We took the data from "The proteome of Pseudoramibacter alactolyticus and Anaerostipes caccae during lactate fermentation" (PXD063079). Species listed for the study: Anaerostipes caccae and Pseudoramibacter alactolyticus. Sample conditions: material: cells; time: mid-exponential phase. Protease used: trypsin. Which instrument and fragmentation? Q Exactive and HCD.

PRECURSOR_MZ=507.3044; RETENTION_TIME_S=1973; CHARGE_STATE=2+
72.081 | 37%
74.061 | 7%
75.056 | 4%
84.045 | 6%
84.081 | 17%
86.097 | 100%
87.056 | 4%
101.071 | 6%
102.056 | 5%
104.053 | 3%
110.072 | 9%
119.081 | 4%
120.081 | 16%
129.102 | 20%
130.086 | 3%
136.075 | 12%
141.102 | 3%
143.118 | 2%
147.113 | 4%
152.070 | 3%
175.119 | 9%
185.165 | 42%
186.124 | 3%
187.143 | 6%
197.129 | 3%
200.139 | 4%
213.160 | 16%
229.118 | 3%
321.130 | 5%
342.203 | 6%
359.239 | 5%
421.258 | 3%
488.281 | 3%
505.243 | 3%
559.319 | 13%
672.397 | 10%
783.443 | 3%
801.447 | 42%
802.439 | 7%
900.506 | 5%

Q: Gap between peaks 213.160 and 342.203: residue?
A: For a gap of 129.043, the match is glutamate (E), with residue mass 129.043.

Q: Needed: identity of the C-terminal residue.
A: The residue is arginine (R).

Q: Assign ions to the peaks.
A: y1 +R (175.119); y3 +AL (359.239); y4 +E (488.281); y5 +A (559.319); y6 +I (672.397); y7 +E (801.447); y8 +V (900.506); b2 +IV (213.160); b3 +E (342.203); y7-H2O (783.443); a2 (185.165); internal VE (229.118); immonium V (72.081); immonium E-H2O (84.045); immonium L/I (86.097); immonium E (102.056)

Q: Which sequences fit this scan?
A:
1. IVEIAEALR, probability 99%

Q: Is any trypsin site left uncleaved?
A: No, none.

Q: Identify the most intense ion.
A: The ion immonium L/I accounts for m/z 86.097: the immonium ion of leucine or isoleucine.

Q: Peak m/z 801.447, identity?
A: That's y7 at m/z 801.447, in other words the last 7 residues (EIAEALR), charge 1+.